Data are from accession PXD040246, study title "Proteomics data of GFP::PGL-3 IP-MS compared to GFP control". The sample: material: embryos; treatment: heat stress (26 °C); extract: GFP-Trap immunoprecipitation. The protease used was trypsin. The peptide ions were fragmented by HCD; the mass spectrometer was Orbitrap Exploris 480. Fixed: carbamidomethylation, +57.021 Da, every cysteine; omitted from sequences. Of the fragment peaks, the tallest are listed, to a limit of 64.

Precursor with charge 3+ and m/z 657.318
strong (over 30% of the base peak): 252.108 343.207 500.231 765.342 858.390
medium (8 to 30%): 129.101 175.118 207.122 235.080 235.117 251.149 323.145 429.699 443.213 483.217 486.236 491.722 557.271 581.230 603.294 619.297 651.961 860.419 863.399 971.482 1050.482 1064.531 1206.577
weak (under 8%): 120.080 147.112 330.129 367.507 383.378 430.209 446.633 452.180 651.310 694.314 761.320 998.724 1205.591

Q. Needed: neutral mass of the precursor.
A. By the relation M = (m/z − 1.00728) × 3, M is 1968.932 Da.

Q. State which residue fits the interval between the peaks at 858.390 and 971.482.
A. The residue matching the gap of 113.092 is leucine or isoleucine (L/I), residue mass 113.084.

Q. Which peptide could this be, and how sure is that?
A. NHAEELAPHLPTSDDPAR (secure, 99%)

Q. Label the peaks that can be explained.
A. y(1) 175.118, internal PH-CO 207.122, b(2)-NH3 235.080, internal PH 235.117, internal HL 251.149, b(2) 252.108, b(3) 323.145, internal AEE 330.129, y(3) 343.207, y(8)++ 429.699, internal AEEL 443.213, b(4) 452.180, y(9)++ 486.236, b(9)-NH3++ 491.722, b(9)++ 500.231, b(5) 581.230, y(11)++ 603.294, y(17)+++ 619.297, parent-H2O+++ 651.310, b(6) 694.314, b(7) 765.342, y(8) 858.390, y(9) 971.482, y(11) 1205.591